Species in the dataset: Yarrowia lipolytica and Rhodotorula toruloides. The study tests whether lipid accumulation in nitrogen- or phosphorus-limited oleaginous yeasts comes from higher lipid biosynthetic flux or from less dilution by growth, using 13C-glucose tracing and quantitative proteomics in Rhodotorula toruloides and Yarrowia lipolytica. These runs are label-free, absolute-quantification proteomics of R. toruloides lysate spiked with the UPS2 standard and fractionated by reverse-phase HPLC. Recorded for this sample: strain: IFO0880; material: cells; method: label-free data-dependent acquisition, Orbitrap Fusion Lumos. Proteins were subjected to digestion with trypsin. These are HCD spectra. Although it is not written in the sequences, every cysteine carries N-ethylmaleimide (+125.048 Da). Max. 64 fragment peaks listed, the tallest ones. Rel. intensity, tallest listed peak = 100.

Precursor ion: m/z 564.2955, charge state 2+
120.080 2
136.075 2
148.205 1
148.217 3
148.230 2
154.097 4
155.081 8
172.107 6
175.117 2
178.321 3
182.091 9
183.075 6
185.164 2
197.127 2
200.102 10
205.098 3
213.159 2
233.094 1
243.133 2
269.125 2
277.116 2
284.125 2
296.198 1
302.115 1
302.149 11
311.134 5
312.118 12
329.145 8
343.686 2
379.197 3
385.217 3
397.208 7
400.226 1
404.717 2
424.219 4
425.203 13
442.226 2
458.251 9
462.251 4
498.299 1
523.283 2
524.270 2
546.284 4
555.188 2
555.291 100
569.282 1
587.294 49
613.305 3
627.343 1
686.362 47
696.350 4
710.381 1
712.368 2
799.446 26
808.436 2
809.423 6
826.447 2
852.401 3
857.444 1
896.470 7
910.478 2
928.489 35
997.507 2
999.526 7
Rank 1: QAAFAYLTSR
Confidence: 95%
Not ruled out: none
Modifications: none | Chemical formula: C51H78N14O15 | Calculated mass: 1126.5771 Da | Precursor mass error: -0.6 ppm | Bond coverage: 5 of 9 | Order not fixed by the main ion series: A5-S9
Annotation:
120.080 2 F immonium
136.075 2 Y immonium
148.205 1 n/a
148.217 3 n/a
148.230 2 n/a
154.097 4 n/a
155.081 8 n/a
172.107 6 a2
175.117 2 y1
178.321 3 n/a
182.091 9 b2-H2O
183.075 6 b2-NH3
185.164 2 n/a
197.127 2 n/a
200.102 10 b2
205.098 3 n/a
213.159 2 n/a
233.094 1 n/a
243.133 2 n/a
269.125 2 n/a
277.116 2 n/a
284.125 2 n/a
296.198 1 n/a
302.115 1 n/a
302.149 11 n/a
311.134 5 n/a
312.118 12 n/a
329.145 8 n/a
343.686 2 n/a
379.197 3 n/a
385.217 3 n/a
397.208 7 n/a
400.226 1 n/a
404.717 2 n/a
424.219 4 n/a
425.203 13 n/a
442.226 2 n/a
458.251 9 n/a
462.251 4 n/a
498.299 1 n/a
523.283 2 n/a
524.270 2 n/a
546.284 4 n/a
555.188 2 n/a
555.291 100 precursor-H2O²⁺
569.282 1 n/a
587.294 49 n/a
613.305 3 n/a
627.343 1 n/a
686.362 47 n/a
696.350 4 n/a
710.381 1 y6
712.368 2 n/a
799.446 26 n/a
808.436 2 n/a
809.423 6 n/a
826.447 2 n/a
852.401 3 n/a
857.444 1 y7
896.470 7 n/a
910.478 2 y8-H2O
928.489 35 y8
997.507 2 n/a
999.526 7 y9